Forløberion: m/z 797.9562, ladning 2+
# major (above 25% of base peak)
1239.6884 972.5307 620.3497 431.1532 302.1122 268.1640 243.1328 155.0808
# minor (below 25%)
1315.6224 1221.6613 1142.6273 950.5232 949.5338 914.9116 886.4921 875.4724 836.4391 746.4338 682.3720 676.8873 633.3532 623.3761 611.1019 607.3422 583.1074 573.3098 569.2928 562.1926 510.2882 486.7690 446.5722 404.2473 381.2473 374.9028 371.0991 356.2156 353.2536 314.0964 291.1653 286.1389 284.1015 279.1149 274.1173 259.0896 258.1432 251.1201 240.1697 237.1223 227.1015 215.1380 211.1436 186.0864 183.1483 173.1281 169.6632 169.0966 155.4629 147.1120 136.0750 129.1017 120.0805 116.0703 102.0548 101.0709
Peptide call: LEIPGLPELTQIGSK (confidence 0.99)
Modified residues: none
Elemental formula: C72H123N17O23
Mass error: +0.0 ppm
Share of listed intensity explained: 69%
Cleavages seen: 11 of 14
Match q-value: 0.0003
Protein match: beta-N-acetylhexosaminidase (LOC116300345, A0A6P8IAC6)
Stretches of unproven order: L1-E2, T10-Q11, G13-S14
Explained peaks: imm(Q) 101.0709 | imm(E) 102.0548 | y1-H2O+ 129.1017 | y1+ 147.1120 | int PG 155.0808 | int IP-CO 183.1483 | int IP 211.1436 | a2+ 215.1380 | int PE 227.1015 | b2+ 243.1328 | int IGS 258.1432 | int IPG 268.1640 | y3+ 291.1653 | b3+ 356.2156 | int IPGL 381.2473 | y4+ 404.2473 | y9++ 486.7690 | b5+ 510.2882 | int PELTQ 569.2928 | int PGLPEL 607.3422 | y12++ 620.3497 | b6+ 623.3761 | y6+ 633.3532 | y13++ 676.8873 | int PELTQI 682.3720 | y7+ 746.4338 | y8+ 875.4724 | y9+ 972.5307 | y11+ 1142.6273 | y12-H2O+ 1221.6613 | y12+ 1239.6884

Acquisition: Organism: Actinia fragacea. The sample: extract: SDT buffer protein extract, trypsin digest. Digested with trypsin. The instrument was Q Exactive HF.